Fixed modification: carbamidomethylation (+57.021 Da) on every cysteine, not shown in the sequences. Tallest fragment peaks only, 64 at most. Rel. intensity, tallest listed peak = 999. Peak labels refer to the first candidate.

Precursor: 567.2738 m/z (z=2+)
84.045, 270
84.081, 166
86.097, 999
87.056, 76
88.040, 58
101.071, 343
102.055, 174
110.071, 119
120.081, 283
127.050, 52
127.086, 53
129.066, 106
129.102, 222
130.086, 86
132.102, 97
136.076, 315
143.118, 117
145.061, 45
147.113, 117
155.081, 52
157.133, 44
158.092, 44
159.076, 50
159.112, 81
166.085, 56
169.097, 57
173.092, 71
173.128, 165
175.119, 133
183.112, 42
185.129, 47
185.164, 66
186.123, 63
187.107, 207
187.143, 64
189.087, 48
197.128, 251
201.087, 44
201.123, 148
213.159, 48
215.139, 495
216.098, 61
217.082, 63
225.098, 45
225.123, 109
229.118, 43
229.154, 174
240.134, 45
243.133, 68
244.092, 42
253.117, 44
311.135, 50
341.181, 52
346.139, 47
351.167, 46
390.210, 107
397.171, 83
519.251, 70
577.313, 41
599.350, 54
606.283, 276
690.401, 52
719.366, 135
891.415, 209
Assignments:
y1 +R	175.119
y4 +SGA	390.210
y5 +E	519.251
y6 +S	606.283
y7 +I	719.366
y9 +GD	891.415
b2 +EI	243.133
y1-NH3	158.092
b2-H2O	225.123
b4-H2O	397.171
a1	102.055
a2	215.139
internal-SGA	216.098
imm(E-H2O)	84.045
imm(L/I)	86.097
imm(D)	88.040
Suggested sequence: EIGDISESGAR
Confidence: 99%
Formula: C45H76N14O20
Mass error: -2.6 ppm
Organism: Danio rerio
Measured neutral mass: 1132.533 Da
Residues whose order the peaks leave open: E1-I2, G3-D4, S8-A10

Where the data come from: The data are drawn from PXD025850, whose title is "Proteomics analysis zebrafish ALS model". Sampled organism(s): Danio rerio. Sample details: material: whole larvae; time: 6 days post fertilization. Proteolysis was carried out with trypsin. MS instrument: Q Exactive.